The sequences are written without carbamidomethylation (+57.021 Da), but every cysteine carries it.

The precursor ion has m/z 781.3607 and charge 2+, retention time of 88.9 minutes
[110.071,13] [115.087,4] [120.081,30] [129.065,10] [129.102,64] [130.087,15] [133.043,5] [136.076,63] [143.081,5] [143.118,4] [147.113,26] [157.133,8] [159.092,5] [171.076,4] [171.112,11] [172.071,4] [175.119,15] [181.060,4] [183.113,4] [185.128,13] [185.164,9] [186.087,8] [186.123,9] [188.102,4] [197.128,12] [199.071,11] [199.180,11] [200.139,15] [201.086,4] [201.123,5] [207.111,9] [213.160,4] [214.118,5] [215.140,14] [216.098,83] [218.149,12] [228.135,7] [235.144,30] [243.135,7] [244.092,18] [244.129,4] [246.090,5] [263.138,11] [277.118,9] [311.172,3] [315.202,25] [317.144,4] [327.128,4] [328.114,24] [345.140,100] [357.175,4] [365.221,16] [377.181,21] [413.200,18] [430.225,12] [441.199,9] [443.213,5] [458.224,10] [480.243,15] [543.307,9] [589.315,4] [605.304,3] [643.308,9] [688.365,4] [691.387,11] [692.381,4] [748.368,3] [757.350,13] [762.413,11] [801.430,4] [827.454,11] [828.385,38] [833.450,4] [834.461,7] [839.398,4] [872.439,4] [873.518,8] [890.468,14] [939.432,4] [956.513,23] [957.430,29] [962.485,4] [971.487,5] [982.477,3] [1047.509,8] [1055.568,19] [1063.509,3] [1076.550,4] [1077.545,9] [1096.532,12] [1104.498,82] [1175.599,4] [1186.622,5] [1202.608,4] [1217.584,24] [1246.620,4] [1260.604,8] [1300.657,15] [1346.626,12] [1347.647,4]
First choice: TNEIFEANYDFAK
Probability correct: 0.99
Elemental formula: C71H100N16O24; Error: -1.8 ppm; Intensity explained: 59%; Backbone bonds with an ion: 11 of 12; Precursor neutral mass: 1560.707 Da
Peak identities: {"b3": 345.140, "b2": 216.098, "y9": 1104.498, "y1-H2O": 129.102, "imm(Y)": 136.076, "y7": 828.385, "imm(F)": 120.081, "y8": 957.430, "y1": 147.113, "y10": 1217.584, "b3-NH3": 328.114, "internal NE": 244.092, "y3": 365.221, "y2-H2O": 200.139, "y1-NH3": 130.087, "y4": 480.243, "internal EI-CO": 215.140, "y6": 757.350, "y11": 1346.626, "y2": 218.149, "b2-NH3": 199.071, "b4": 458.224, "b4-NH3": 441.199, "y5": 643.308, "internal FE": 277.118, "internal AN": 186.087, "internal EI": 243.135, "y2-NH3": 201.123, "a3": 317.144, "a2": 188.102, "b3-H2O": 327.128, "internal NEI": 357.175, "internal EA": 201.086}
Probably co-isolated: YVNMVENGILDPAK/2 at m/z 781.90, with b2 263.138, y3 315.202, b3 377.181, y10 1055.568, y12 1300.657

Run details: The proteins were cleaved with trypsin.